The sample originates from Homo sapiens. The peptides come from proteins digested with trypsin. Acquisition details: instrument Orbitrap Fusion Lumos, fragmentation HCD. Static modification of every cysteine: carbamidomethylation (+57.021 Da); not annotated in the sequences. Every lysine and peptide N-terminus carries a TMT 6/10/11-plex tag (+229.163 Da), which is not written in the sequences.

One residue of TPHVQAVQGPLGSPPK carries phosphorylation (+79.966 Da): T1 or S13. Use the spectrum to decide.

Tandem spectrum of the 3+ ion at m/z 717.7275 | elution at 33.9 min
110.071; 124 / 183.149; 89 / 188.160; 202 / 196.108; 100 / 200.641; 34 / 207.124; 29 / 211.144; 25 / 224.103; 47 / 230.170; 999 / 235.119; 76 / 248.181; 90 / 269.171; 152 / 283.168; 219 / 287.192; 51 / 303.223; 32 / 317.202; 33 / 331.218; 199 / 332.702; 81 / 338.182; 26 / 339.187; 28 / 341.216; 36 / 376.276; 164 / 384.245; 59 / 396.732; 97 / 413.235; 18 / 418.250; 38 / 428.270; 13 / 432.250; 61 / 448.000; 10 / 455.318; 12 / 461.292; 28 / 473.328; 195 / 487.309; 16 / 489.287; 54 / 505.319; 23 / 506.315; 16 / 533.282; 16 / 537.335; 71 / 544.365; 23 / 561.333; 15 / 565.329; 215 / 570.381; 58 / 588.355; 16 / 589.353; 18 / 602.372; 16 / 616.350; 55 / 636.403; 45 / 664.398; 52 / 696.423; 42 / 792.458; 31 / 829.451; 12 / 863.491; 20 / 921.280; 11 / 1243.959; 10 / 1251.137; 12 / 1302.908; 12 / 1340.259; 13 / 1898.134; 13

Placement on S13 fits b3 2+ at 283.168, b1 at 331.218 and b5 2+ at 396.732; placement on T1 does not. The site of modification is S13; the peptide is TPHVQAVQGPLGS[Phospho]PPK.

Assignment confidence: 99%
Marked peaks:
376.276: y1
473.328: y2
570.381: y3
331.218: b1
428.270: b2
565.329: b3
283.168: b3 2+
664.398: b4
332.702: b4 2+
792.458: b5
396.732: b5 2+
863.491: b6
432.250: b6 2+
455.318: y2-H2O
696.423: y5-H3PO4
303.223: a1
537.335: a3
636.403: a4
533.282: internal PHVQA
110.071: Imm-H
230.170: tag ion